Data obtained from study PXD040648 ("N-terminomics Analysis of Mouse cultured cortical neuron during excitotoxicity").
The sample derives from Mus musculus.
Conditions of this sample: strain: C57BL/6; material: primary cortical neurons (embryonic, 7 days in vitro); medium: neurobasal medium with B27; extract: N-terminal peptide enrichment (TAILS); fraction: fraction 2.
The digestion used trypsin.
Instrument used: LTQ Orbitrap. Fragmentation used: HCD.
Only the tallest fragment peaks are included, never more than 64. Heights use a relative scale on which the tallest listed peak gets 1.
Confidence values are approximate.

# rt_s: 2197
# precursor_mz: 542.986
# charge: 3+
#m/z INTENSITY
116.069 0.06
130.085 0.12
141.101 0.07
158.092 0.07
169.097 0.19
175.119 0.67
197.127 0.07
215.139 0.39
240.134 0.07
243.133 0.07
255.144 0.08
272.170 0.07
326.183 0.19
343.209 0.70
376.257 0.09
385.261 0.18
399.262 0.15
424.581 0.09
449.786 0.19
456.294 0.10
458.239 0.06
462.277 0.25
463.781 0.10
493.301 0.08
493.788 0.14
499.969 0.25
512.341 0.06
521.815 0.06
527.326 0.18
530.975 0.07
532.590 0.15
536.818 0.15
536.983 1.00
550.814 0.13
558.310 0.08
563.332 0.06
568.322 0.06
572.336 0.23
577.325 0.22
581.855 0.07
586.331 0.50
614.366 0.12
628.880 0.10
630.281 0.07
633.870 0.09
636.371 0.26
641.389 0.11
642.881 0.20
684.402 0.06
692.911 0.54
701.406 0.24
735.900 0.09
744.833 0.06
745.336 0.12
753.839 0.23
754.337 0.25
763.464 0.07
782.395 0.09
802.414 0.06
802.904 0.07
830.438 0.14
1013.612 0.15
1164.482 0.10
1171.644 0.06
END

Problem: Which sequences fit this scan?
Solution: EILK[Dimethyl]EK[Dimethyl]ESSAIPAR
Confidence: highly likely, 90%

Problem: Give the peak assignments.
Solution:
* 536.983 = parent-H2O³⁺
* 343.209 = y3
* 175.119 = y1
* 692.911 = y12²⁺
* 586.331 = b10²⁺
* 215.139 = a2
* 636.371 = y11²⁺
* 462.277 = y12³⁺
* 499.969 = y13³⁺
* 701.406 = y7
* 577.325 = b10-H2O²⁺
* 642.881 = b11²⁺
* 326.183 = y3-NH3
* 169.097 = internal PA
* 527.326 = y5
* 399.262 = b6²⁺
* 493.788 = y9²⁺
* 830.438 = y8
* 550.814 = b9²⁺
* 614.366 = y6
* 641.389 = b5
* 463.781 = b7²⁺
* 456.294 = y4
* 633.870 = b11-H2O²⁺
* 424.581 = y11³⁺
* 558.310 = y10²⁺
* 141.101 = internal PA-CO
* 158.092 = y1-NH3
* 243.133 = b2
* 512.341 = b4
* 1171.644 = b10
* 684.402 = y12-NH3²⁺